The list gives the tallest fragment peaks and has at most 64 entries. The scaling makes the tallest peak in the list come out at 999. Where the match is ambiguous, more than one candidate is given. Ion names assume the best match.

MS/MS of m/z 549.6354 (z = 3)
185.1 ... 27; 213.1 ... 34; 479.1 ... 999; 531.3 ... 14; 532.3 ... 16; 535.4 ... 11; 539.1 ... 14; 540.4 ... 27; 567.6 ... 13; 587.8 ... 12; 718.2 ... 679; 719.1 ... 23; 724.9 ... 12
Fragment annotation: none made
Proposed peptide: not identified
Precursor neutral mass: 1645.884 Da

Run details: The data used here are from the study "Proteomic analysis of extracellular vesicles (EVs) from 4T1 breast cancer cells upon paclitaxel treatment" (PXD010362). Material from Mus musculus was analysed. Sample details: strain: 4T1; material: extracellular vesicles; treatment: paclitaxel; time: 72 h; medium: EV-depleted medium with 5% FBS. The experiment used LTQ Orbitrap Elite as its mass spectrometer. Low-resolution MS/MS; allow 0.5 m/z on fragment masses.